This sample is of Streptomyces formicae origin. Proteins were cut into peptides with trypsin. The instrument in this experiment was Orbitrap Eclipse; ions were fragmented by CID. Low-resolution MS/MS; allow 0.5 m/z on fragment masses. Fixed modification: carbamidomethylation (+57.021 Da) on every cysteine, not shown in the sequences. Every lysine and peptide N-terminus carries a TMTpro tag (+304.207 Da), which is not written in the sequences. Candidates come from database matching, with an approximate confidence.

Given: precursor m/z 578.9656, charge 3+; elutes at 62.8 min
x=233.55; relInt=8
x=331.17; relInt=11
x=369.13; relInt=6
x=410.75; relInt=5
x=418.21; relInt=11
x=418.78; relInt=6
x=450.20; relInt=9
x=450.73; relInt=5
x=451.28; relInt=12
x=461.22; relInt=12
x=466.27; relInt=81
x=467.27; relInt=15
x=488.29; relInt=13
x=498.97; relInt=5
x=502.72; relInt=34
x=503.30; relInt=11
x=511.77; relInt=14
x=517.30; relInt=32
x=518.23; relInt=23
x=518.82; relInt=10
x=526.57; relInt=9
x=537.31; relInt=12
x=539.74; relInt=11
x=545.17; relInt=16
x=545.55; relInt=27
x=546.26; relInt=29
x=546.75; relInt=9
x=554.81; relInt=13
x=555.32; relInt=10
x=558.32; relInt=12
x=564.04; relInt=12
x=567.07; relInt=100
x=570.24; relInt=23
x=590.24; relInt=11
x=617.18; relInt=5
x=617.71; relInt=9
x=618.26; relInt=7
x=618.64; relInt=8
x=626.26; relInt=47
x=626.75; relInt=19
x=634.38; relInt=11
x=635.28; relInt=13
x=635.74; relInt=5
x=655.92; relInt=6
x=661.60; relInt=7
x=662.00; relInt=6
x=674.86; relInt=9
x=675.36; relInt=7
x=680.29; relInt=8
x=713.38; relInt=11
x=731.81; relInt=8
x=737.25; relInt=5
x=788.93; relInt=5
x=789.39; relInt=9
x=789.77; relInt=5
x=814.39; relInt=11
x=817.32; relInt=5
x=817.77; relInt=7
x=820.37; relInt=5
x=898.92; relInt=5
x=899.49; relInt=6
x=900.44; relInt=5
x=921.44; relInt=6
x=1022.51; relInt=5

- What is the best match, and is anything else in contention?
  1. SLEWTTSCPPPR (prob. 0.99)

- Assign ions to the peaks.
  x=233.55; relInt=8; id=none
x=331.17; relInt=11; id=none
x=369.13; relInt=6; id=y3
x=410.75; relInt=5; id=none
x=418.21; relInt=11; id=none
x=418.78; relInt=6; id=none
x=450.20; relInt=9; id=none
x=450.73; relInt=5; id=none
x=451.28; relInt=12; id=none
x=461.22; relInt=12; id=none
x=466.27; relInt=81; id=y4
x=467.27; relInt=15; id=y4 isotope
x=488.29; relInt=13; id=none
x=498.97; relInt=5; id=none
x=502.72; relInt=34; id=b6-H2O++
x=503.30; relInt=11; id=none
x=511.77; relInt=14; id=b6++
x=517.30; relInt=32; id=none
x=518.23; relInt=23; id=none
x=518.82; relInt=10; id=none
x=526.57; relInt=9; id=none
x=537.31; relInt=12; id=none
x=539.74; relInt=11; id=none
x=545.17; relInt=16; id=none
x=545.55; relInt=27; id=none
x=546.26; relInt=29; id=b7-H2O++
x=546.75; relInt=9; id=none
x=554.81; relInt=13; id=none
x=555.32; relInt=10; id=b7++
x=558.32; relInt=12; id=none
x=564.04; relInt=12; id=none
x=567.07; relInt=100; id=none
x=570.24; relInt=23; id=none
x=590.24; relInt=11; id=none
x=617.18; relInt=5; id=none
x=617.71; relInt=9; id=none
x=618.26; relInt=7; id=none
x=618.64; relInt=8; id=none
x=626.26; relInt=47; id=y5
x=626.75; relInt=19; id=none
x=634.38; relInt=11; id=b3
x=635.28; relInt=13; id=b8++
x=635.74; relInt=5; id=none
x=655.92; relInt=6; id=none
x=661.60; relInt=7; id=none
x=662.00; relInt=6; id=none
x=674.86; relInt=9; id=b9-H2O++
x=675.36; relInt=7; id=none
x=680.29; relInt=8; id=none
x=713.38; relInt=11; id=y6
x=731.81; relInt=8; id=none
x=737.25; relInt=5; id=none
x=788.93; relInt=5; id=none
x=789.39; relInt=9; id=none
x=789.77; relInt=5; id=none
x=814.39; relInt=11; id=y7
x=817.32; relInt=5; id=none
x=817.77; relInt=7; id=none
x=820.37; relInt=5; id=b4
x=898.92; relInt=5; id=none
x=899.49; relInt=6; id=none
x=900.44; relInt=5; id=none
x=921.44; relInt=6; id=b5
x=1022.51; relInt=5; id=b6

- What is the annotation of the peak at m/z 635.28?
  Peak at m/z 635.28, assigned b8++: the first 8 residues (SLEWTTSC), charge 2+.

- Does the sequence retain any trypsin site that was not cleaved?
  No, none.

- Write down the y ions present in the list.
  y3, y4, y5, y6 and y7.